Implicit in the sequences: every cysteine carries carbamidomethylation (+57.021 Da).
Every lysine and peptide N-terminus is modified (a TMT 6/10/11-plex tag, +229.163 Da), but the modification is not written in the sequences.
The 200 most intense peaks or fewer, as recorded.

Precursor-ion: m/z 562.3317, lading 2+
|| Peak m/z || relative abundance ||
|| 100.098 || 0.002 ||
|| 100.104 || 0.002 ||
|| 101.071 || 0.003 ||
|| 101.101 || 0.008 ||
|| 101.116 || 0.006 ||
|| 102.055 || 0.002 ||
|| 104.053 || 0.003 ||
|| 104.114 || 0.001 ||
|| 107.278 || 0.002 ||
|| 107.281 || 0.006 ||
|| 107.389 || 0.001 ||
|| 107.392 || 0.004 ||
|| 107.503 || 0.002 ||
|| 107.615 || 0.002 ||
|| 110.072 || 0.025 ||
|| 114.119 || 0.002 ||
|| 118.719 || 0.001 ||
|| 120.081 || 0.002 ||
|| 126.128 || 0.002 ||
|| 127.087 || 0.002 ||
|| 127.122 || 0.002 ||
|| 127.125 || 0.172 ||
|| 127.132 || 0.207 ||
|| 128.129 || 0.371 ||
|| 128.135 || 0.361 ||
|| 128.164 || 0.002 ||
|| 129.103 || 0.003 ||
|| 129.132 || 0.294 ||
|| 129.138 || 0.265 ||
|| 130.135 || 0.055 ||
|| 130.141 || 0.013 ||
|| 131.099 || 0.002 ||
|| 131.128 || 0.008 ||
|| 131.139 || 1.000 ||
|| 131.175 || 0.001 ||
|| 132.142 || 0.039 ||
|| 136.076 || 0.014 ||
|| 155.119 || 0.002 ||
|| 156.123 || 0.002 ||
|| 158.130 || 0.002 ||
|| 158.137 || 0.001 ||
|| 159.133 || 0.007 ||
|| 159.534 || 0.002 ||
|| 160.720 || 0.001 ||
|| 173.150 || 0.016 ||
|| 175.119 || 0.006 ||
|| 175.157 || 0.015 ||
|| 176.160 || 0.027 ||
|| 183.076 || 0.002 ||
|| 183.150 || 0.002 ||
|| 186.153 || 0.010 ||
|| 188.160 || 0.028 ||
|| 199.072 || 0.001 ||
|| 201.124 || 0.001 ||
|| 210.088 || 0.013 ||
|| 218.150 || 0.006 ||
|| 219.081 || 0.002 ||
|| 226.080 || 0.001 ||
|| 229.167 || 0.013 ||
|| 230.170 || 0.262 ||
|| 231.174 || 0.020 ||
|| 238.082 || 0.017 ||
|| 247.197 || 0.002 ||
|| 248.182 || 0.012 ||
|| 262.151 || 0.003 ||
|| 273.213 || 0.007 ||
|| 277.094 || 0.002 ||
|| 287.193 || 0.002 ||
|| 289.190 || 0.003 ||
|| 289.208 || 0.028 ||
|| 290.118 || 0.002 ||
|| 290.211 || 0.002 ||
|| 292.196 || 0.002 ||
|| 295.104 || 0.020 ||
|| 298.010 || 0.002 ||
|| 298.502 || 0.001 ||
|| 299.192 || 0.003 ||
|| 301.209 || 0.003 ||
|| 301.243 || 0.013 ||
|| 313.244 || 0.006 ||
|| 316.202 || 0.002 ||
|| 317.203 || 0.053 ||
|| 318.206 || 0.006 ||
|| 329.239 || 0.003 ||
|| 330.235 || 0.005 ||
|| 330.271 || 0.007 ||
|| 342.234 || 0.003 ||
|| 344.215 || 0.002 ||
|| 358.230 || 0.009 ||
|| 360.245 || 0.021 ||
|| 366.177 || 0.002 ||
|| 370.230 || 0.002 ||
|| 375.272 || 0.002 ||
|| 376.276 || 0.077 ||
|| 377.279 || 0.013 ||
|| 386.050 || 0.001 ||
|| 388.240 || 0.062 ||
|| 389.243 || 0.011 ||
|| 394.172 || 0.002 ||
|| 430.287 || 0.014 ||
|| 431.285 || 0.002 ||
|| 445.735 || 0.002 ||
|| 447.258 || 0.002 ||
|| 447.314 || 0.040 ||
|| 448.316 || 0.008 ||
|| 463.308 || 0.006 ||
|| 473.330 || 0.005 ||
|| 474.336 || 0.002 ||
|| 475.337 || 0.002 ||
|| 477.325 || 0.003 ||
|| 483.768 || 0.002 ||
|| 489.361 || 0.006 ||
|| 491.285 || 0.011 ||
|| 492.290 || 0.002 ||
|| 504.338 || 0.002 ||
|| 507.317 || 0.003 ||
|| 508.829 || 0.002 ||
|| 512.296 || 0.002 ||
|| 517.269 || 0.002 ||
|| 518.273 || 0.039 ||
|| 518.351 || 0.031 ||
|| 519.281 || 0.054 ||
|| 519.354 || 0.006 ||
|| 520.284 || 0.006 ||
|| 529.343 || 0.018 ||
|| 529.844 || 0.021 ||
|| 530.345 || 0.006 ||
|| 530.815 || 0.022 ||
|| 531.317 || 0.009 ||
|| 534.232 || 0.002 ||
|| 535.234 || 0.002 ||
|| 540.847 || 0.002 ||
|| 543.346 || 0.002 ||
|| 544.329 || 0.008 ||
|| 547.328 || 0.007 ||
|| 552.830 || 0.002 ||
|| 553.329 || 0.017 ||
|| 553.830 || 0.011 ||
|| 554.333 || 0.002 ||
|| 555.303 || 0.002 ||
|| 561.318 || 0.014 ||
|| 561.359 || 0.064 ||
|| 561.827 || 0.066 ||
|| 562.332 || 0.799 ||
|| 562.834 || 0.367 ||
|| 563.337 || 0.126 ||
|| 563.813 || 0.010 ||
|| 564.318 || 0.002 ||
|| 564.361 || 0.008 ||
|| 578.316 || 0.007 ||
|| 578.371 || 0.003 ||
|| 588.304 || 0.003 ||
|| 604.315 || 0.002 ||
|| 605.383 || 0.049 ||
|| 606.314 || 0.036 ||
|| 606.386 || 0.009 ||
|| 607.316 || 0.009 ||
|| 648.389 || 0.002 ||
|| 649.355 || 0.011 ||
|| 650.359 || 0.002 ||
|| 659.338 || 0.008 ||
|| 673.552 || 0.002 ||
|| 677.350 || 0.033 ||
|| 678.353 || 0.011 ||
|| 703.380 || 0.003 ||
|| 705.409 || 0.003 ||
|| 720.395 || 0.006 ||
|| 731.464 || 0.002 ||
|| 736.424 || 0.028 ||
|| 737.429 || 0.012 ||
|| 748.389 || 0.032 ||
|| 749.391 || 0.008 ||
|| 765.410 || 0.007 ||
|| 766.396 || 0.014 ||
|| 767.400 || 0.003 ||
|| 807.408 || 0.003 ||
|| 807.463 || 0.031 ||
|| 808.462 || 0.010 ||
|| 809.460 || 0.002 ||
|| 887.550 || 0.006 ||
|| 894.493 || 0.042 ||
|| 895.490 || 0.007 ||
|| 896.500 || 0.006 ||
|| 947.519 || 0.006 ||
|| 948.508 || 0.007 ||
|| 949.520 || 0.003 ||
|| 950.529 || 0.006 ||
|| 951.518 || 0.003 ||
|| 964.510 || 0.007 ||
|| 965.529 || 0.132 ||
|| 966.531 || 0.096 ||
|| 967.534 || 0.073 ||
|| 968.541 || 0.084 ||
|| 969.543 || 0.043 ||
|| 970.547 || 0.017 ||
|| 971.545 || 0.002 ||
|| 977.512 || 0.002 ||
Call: SAMSAAK
ID confidence: secure
Competing matches: none in contention
Modified residues: only the fixed ones | Chemical formula: C42[13C]8H88N10[15N]2O14S | Calculated mass: 1122.6473 Da | Precursor mass error: +1.4 ppm | Intensity explained: 79% | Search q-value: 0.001 | From protein: Malate dehydrogenase (MDH1, A0A669C3Z2) | Location: 292-298 | Observed mass: 1122.649 Da
Peak assignments: Imm-M at 104.053; reporter at 126.128; reporter at 127.122; reporter at 127.125; reporter at 127.132; reporter at 128.129; reporter at 128.135; reporter at 129.132; reporter at 129.138; reporter at 130.135; reporter at 130.141; reporter at 131.139; reporter isotope at 132.142; tag ion at 230.170; tag ion isotope at 231.174; a1 at 289.208; int AMS at 290.118; a1 isotope at 290.211; b1 at 317.203; b1 isotope at 318.206; a2 at 360.245; b2-18 at 370.230; y1 at 376.276; y1 isotope at 377.279; b2 at 388.240; b2 isotope at 389.243; y2-17 at 430.287; y2 at 447.314; y2 isotope at 448.316; a3 at 491.285; a3 isotope at 492.290; y3 at 518.351; b3 at 519.281; y3 isotope at 519.354; b3 isotope at 520.284; parent-18^2 at 553.329; parent-18^2 isotope at 553.830; parent-18^2 2nd isotope at 554.333; parent^2 at 562.332; parent^2 isotope at 562.834; parent^2 2nd isotope at 563.337; a4 at 578.316; b4-18 at 588.304; y4 at 605.383; b4 at 606.314; y4 isotope at 606.386; b4 isotope at 607.316; a5 at 649.355; a5 isotope at 650.359; b5-18 at 659.338; b5 at 677.350; b5 isotope at 678.353; a6 at 720.395; y5 at 736.424; y5 isotope at 737.429; b6 at 748.389; b6 isotope at 749.391; y6 at 807.463; y6 isotope at 808.462; y6 2nd isotope at 809.460

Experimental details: The biological material was derived from Oreochromis niloticus niloticus. Experimental condition: fraction: 5. The proteins were cleaved with trypsin. Run on Q Exactive, fragmented with HCD.